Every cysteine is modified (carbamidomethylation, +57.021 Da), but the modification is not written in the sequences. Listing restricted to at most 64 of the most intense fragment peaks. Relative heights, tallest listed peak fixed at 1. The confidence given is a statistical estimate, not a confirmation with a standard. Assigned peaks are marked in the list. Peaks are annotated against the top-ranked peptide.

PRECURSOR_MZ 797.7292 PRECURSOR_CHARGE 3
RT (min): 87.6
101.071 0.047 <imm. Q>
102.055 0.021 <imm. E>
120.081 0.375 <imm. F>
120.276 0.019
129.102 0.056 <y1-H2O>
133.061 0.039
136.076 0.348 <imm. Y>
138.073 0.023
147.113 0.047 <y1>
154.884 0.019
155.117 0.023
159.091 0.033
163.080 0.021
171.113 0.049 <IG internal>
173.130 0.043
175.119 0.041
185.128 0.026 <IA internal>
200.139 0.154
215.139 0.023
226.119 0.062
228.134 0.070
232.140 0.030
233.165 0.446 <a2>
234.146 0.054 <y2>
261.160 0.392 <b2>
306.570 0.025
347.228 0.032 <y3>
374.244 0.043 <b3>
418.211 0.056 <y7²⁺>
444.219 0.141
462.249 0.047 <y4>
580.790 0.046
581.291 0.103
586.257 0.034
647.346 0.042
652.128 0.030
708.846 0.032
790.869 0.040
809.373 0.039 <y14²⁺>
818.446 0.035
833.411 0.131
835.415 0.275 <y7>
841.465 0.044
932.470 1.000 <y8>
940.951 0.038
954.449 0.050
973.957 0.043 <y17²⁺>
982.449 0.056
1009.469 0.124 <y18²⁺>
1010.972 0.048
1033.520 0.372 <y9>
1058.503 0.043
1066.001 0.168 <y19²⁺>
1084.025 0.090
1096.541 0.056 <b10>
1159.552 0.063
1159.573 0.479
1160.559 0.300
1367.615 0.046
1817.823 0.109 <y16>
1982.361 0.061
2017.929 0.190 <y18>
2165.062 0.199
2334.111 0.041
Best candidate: LFIAESIGDQYVTPPEFDISK with a sodium ion in place of a proton (+21.982 Da) (unlocalised) (prob. 90%)

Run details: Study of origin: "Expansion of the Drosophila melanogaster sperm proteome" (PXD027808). Sample source (organism): Drosophila melanogaster. Proteins were cut into peptides with trypsin. For these measurements the instrument was Q Exactive.